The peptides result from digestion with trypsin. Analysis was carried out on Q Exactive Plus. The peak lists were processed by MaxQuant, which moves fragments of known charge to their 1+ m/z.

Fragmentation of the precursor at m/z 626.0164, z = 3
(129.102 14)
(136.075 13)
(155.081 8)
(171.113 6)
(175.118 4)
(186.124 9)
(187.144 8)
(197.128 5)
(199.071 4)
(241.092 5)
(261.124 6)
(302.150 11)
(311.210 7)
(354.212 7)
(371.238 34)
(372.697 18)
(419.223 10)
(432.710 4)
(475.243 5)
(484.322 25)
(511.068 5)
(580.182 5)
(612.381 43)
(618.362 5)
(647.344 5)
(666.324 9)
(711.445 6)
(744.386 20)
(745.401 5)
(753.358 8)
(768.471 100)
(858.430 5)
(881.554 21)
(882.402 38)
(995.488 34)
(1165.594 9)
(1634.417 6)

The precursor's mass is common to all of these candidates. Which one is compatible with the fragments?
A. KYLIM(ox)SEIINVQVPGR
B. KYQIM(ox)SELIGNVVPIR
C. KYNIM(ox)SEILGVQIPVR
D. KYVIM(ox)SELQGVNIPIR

C
Matched b and y ion counts: 1 for A, 2 for B, 13 for C and 5 for D.

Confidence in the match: confident
Annotation:
ion	m/z
Imm-Y	136.08
int LG	171.11
y1	175.12
y3 2+	186.12
int PV	197.13
int IM(ox)	261.12
y3-NH3	354.21
y3	371.24
y4	484.32
y5	612.38
b5	666.32
y6	711.45
b13-H2O 2+	744.39
b6	753.36
y7	768.47
y8	881.55
b7	882.40
b8	995.49
b10	1165.59